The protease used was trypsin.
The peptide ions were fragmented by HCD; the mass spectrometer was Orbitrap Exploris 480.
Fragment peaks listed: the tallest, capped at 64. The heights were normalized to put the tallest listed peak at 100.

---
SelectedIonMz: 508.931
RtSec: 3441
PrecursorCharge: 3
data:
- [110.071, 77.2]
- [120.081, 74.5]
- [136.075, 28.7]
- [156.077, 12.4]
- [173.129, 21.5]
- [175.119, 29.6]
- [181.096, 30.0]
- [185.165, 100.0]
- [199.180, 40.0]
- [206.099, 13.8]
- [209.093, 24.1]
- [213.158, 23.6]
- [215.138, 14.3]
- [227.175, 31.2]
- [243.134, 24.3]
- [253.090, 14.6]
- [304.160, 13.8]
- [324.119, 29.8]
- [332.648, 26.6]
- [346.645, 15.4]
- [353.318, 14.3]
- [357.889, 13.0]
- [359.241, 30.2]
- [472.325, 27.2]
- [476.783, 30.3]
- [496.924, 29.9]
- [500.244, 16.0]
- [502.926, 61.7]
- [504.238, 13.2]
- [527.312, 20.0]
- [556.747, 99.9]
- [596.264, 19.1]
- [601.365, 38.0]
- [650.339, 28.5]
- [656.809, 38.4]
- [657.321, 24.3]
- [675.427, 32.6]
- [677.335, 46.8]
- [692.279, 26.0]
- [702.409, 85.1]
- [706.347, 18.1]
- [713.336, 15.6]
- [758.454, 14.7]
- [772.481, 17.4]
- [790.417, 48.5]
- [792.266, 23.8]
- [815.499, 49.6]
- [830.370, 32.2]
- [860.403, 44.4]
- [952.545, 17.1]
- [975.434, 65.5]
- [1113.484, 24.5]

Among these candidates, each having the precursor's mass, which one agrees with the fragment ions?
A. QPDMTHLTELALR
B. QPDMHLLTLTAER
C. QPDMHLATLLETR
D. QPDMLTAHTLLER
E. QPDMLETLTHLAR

Result: A, QPDMTHLTELALR.

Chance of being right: 99%
Fragment assignments: [(175.12, "y1"), (359.24, "y3"), (472.33, "y4"), (601.37, "y5"), (702.41, "y6"), (815.50, "y7"), (952.55, "y8"), (476.78, "y8++"), (527.31, "y9++"), (650.34, "y11++"), (209.09, "b2-NH3"), (324.12, "b3-NH3"), (692.28, "b6-H2O"), (346.65, "b6-H2O++"), (502.93, "precursor-H2O+++"), (110.07, "imm. H")]